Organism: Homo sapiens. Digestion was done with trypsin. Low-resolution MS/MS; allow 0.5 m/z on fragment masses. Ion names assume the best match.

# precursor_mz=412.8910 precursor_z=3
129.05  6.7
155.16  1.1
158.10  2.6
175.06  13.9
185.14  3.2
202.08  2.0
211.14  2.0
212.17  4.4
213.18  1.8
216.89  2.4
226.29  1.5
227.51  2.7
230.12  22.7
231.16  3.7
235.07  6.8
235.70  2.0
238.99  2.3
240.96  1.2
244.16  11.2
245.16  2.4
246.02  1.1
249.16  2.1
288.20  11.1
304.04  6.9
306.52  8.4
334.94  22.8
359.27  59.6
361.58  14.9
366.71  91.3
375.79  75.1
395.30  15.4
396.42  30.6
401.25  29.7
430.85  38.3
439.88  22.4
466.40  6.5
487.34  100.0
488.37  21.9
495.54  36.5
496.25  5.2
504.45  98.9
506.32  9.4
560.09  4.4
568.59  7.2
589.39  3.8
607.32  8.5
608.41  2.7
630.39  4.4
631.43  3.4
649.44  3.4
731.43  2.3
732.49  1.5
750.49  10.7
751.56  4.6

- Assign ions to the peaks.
  175.06 → y1
288.20 → y2
359.27 → y3
487.34 → y4
244.16 → y4++
630.39 → y5
731.43 → y6
430.85 → y7++
504.45 → y8++
230.12 → b2
506.32 → b4
607.32 → b5
750.49 → b6
375.79 → b6++
439.88 → b7++
158.10 → y1-NH3
212.17 → b2-H2O
589.39 → b5-H2O
488.37 → y4 isotope
608.41 → b5 isotope
751.56 → b6 isotope

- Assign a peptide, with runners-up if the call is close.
  1. TKFETE(me)QALR	90%

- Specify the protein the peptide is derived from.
  Keratin, type I cytoskeletal 17 (KRT17, Q04695), residues 171 to 180; it is shared, with other genes numbering 1.

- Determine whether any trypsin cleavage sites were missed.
  1 missed, following K2.

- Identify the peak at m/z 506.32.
  mz=506.32; ion=b4; description=the first 4 residues (TKFE), charge 1+